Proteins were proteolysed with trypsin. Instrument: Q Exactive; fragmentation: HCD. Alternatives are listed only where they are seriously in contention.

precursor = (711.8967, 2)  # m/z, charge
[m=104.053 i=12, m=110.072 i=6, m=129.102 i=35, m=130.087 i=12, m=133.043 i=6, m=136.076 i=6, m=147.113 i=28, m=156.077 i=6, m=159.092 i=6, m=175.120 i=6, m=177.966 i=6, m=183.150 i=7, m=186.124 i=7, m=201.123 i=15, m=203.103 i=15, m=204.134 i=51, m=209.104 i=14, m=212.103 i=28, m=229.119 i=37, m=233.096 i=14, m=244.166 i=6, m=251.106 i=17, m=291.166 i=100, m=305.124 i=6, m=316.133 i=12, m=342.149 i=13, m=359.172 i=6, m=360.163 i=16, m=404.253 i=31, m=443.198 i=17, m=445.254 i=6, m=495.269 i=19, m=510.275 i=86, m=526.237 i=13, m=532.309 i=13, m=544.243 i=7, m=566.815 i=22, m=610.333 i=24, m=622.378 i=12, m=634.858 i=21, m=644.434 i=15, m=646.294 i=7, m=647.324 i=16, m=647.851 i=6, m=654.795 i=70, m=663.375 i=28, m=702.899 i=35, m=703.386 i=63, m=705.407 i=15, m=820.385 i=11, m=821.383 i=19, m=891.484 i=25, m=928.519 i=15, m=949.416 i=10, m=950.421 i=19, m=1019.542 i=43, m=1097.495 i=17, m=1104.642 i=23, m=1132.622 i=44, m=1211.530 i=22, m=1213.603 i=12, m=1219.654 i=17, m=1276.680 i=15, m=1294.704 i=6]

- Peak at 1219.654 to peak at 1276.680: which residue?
  A gap of 57.026 fits glycine (G), residue mass 57.021.

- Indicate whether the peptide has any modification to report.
  Nope.

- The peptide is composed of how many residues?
  Number of residues: 13.

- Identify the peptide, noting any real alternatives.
  PGPSRPLWQISGK (confidence 0.99)

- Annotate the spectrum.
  {"129.102": "y1-18", "130.087": "y1-17", "147.113": "y1", "159.092": "Imm-W", "186.124": "y2-18", "201.123": "int(IS)", "204.134": "y2", "291.166": "y3", "404.253": "y4", "495.269": "b5", "510.275": "b9(2+)", "532.309": "y5", "566.815": "b10(2+)", "610.333": "b11(2+)", "634.858": "y11(2+)", "663.375": "y12(2+)", "703.386": "p-17(2+)", "705.407": "b7", "891.484": "b8", "928.519": "y8", "1019.542": "b9", "1132.622": "b10", "1219.654": "b11", "1276.680": "b12"}